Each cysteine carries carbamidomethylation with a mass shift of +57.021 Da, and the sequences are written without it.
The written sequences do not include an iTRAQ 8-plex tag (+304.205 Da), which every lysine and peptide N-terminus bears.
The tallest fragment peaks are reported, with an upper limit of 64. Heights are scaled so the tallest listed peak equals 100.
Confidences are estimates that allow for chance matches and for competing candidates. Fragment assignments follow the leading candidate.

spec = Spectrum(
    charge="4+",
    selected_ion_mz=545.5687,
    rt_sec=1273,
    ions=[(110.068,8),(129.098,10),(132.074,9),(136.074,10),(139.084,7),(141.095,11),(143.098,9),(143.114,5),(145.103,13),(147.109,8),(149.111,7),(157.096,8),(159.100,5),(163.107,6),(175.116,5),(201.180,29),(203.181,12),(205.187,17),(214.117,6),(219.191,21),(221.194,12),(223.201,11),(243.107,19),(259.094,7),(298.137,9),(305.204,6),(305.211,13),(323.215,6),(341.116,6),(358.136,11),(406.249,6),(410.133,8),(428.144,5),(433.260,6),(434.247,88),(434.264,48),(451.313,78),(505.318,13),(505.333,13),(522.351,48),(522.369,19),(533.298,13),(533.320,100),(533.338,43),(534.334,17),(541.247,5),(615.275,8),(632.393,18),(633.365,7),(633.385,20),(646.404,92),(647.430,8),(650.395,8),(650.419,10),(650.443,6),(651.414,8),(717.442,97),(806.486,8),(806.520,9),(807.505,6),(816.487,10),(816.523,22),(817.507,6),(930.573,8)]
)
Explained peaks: [(451.313, "y1 +K"), (522.351, "y2 +A"), (650.419, "y3 +Q"), (806.486, "y5 +GV"), (434.247, "b1 +E"), (533.320, "b2 +V"), (646.404, "b3 +I"), (717.442, "b4 +A"), (816.523, "b5 +V"), (930.573, "b6 +N"), (633.385, "y3-NH3"), (505.333, "a2"), (157.096, "GV internal"), (214.117, "VN internal"), (243.107, "NQ internal"), (358.136, "NQD internal"), (305.211, "tag ion")]
ID: EVIAVNQDSLGVQAK
Confidence: near certain
Also possible: none
Calculated monoisotopic mass: 2178.2470 Da; Matched intensity: 55%; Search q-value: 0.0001

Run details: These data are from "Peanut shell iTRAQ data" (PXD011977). Species sampled: Arachis hypogaea. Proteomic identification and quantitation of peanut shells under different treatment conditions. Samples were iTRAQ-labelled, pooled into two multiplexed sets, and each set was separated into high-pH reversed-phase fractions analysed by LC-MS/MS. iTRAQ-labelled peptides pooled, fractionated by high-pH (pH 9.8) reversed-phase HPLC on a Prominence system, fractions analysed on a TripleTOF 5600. Recorded for this sample: run type: fraction series; material: shell; extract: high-pH reversed-phase peptide fraction; itraq channels: mixed treatment conditions. Digestion of the proteins employed trypsin. Acquisition instrument: TripleTOF 5600.